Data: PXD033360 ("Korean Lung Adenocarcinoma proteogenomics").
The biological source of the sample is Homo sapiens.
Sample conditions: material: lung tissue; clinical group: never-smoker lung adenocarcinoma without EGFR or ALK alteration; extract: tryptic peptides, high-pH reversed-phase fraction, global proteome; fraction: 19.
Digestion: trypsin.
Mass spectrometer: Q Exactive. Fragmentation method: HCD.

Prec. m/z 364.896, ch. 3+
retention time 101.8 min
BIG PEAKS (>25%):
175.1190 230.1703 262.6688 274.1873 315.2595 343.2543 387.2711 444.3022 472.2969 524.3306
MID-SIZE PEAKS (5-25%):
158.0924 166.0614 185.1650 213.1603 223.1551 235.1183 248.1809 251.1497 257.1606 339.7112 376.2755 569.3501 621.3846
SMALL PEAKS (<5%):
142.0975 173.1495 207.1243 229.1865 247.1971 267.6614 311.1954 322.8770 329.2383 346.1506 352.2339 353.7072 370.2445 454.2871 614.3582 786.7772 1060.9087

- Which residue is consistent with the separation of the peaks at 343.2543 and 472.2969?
  The distance between the peaks is 129.0426, which fits the residue mass of glutamate (E), 129.0426.

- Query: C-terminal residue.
  R = arginine.

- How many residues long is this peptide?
  The peptide is 7 residues long.

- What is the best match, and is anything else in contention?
  [+229.1629]-LEPHLVR, confident

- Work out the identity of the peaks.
  b2: 472.2969
y3: 387.2711
whole tag: 230.1703
b1: 343.2543
y1: 175.1190
y4: 524.3306
a1: 315.2595
a2: 444.3022
y4^2: 262.6688
y2: 274.1873
b3: 569.3501
internal PH: 235.1183
internal HL: 251.1497
internal LV-CO: 185.1650
y1-NH3: 158.0924
y2-NH3: 257.1606
internal HL-CO: 223.1551
y5: 621.3846
internal LV: 213.1603
y3-NH3: 370.2445
y5^2: 311.1954
b4^2: 353.7072
internal PH-CO: 207.1243
b2-H2O: 454.2871

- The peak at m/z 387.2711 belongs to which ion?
  m/z 387.2711 is due to y3, that is, the last 3 residues (LVR), charge 1+.

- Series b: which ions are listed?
  b1, b2, b3 and b4.

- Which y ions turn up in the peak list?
  y1, y2, y3, y4 and y5.

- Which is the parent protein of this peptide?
  Nuclear pore complex protein Nup155 (NUP155, O75694), residues 1060 to 1066.